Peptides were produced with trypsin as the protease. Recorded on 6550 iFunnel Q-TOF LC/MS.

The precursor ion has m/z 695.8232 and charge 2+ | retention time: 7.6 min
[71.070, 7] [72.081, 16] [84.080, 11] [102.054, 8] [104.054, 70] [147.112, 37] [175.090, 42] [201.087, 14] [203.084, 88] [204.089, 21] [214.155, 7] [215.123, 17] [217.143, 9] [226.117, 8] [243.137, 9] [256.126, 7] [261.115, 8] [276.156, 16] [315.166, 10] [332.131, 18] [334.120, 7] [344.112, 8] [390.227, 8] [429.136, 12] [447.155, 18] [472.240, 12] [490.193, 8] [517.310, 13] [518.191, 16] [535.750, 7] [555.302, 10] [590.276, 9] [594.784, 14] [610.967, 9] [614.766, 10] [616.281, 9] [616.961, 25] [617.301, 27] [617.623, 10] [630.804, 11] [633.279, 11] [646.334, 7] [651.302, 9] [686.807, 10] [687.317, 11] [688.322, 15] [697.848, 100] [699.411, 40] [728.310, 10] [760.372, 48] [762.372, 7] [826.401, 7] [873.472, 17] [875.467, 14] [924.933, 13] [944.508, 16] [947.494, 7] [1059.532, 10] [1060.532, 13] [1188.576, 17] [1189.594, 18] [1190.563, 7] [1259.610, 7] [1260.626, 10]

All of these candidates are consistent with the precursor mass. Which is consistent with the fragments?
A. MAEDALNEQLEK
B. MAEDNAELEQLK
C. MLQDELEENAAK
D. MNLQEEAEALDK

Candidate A, MAEDALNEQLEK. The counts of b and y ions that match are 14 for A, 9 for B, 2 for C and 4 for D.

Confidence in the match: 0.99
Peak labels: [(147.112, "y1"), (276.156, "y2"), (646.334, "y5"), (760.372, "y6"), (873.472, "y7"), (944.508, "y8"), (1059.532, "y9"), (1188.576, "y10"), (594.784, "y10++"), (1259.610, "y11"), (203.084, "b2"), (332.131, "b3"), (447.155, "b4"), (518.191, "b5"), (429.136, "b4-H2O"), (175.090, "a2"), (490.193, "a5"), (687.317, "precursor-NH3++"), (201.087, "internal AE"), (84.080, "imm. K-NH3"), (102.054, "imm. E"), (104.054, "imm. M"), (204.089, "b2 isotope"), (1060.532, "y9 isotope")]